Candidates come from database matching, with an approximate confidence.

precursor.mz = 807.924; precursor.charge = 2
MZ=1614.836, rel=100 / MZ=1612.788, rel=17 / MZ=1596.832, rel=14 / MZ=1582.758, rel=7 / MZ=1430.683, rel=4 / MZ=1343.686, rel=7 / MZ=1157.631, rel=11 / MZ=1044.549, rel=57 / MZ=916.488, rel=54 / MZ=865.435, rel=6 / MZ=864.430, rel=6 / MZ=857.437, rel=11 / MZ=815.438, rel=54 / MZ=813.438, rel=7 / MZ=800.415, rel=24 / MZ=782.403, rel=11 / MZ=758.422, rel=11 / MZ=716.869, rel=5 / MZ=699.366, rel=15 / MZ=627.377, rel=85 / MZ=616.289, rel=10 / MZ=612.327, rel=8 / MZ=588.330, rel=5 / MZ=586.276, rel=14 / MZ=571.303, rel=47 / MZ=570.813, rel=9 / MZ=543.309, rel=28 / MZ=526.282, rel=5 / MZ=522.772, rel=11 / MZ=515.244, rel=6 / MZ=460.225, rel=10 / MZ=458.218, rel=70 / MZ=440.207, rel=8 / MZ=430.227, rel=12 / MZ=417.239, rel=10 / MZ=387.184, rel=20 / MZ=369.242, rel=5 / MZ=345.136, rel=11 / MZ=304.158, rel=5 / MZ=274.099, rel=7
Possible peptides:
- AISDAIQTGMPLIER	very high, 99%
Explained intensity: 83%
Cleavages seen: 10 of 14
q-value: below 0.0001
Precursor neutral mass: 1613.833 Da
Residues whose order the peaks leave open: A1-S3, P11-L12, E14-R15
Peak annotations:
304.158: y2
417.239: y3
627.377: y5
758.422: y6
815.438: y7
916.488: y8
1044.549: y9
522.772: y9++
1157.631: y10
1343.686: y12
387.184: b4
458.218: b5
571.303: b6
699.366: b7
800.415: b8
857.437: b9
570.813: y10-NH3++
440.207: b5-H2O
782.403: b8-H2O
430.227: a5
543.309: a6
1614.836: prec
274.099: internal SDA

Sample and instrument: Digestion enzyme: trypsin.